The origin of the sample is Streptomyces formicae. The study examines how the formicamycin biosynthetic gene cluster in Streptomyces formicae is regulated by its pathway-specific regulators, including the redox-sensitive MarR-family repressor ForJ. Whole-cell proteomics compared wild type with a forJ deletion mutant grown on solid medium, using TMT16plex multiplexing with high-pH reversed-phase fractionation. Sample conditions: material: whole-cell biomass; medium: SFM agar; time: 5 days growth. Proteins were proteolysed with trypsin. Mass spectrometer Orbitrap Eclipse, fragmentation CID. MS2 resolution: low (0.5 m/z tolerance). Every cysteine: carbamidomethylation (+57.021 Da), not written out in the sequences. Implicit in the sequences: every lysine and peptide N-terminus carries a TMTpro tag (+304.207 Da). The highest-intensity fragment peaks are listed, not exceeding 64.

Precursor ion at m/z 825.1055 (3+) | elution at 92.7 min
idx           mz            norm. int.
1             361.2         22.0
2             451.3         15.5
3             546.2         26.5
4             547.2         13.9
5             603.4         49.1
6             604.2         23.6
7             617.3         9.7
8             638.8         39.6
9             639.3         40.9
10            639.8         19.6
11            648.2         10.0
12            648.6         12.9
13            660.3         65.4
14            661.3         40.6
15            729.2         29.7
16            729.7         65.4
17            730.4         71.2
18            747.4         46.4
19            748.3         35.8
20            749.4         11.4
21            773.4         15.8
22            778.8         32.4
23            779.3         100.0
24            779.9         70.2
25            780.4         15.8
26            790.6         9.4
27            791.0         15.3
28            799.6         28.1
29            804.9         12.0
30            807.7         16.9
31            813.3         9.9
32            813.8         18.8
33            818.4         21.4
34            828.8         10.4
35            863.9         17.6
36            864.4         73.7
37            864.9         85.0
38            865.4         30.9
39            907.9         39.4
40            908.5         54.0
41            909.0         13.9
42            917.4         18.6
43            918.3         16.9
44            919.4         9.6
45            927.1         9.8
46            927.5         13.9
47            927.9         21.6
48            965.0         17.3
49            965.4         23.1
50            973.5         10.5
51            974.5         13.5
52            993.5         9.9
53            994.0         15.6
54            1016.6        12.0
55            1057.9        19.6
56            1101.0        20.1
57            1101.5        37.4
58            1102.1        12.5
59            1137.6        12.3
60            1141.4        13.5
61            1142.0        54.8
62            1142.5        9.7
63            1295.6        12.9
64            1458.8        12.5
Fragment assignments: [(361.2, "y3"), (546.2, "y5"), (603.4, "y6"), (604.2, "y6 13C"), (617.3, "b4"), (638.8, "b11-H2O²⁺"), (660.3, "y7"), (729.7, "b12²⁺"), (730.4, "b5"), (747.4, "y8"), (779.3, "b13²⁺"), (818.4, "y9"), (864.4, "b15²⁺"), (907.9, "b16²⁺"), (917.4, "y10"), (927.1, "b17-H2O²⁺"), (973.5, "b8"), (993.5, "b19²⁺"), (1016.6, "y11"), (1101.0, "b21²⁺")]
Interpretation: LGAALDGAYSAYVVASGGGQSVR
How sure: 99%
Alternative assignments: none close
PTMs: only the fixed ones; Theoretical neutral mass: 2472.2933 Da; Share of listed intensity explained: 42%; Backbone bonds with an ion: 13 of 22; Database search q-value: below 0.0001